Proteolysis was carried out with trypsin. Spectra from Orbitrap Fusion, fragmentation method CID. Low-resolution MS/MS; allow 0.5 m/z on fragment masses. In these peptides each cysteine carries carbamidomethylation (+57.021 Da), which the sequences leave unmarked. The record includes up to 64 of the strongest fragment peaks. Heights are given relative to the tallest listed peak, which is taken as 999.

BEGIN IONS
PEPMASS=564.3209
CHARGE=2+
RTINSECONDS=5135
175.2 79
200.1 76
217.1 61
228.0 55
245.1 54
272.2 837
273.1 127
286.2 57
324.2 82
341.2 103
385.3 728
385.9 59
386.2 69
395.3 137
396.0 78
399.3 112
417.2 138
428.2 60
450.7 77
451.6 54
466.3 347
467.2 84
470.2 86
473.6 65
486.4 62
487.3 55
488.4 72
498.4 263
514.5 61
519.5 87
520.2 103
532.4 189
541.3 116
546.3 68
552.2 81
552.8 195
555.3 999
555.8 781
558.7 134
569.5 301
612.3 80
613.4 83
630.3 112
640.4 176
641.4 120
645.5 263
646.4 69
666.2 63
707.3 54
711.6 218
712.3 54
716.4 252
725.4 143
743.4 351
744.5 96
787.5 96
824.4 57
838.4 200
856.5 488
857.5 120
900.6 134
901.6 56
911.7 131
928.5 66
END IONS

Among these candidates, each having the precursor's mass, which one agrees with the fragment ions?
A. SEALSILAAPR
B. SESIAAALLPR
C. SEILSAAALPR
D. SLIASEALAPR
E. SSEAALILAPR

(B)
The b and y ions that match come to 7 for A, 15 for B, 8 for C, 5 for D and 5 for E.

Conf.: very high
Identified fragments: 555.3 -> precursor-H2O++ | 272.2 -> y2 | 385.3 -> y3 | 856.5 -> b9 | 743.4 -> b8 | 569.5 -> y5 | 498.4 -> y4 | 838.4 -> b9-H2O | 640.4 -> y6 | 725.4 -> b8-H2O | 417.2 -> b4 | 857.5 -> b9 isotope | 541.3 -> b6-H2O | 399.3 -> b4-H2O | 630.3 -> b7 | 744.5 -> b8 isotope | 470.2 -> b5-H2O | 612.3 -> b7-H2O | 175.2 -> y1 | 200.1 -> b2-NH3 | 488.4 -> b5 | 217.1 -> b2 | 286.2 -> b3-H2O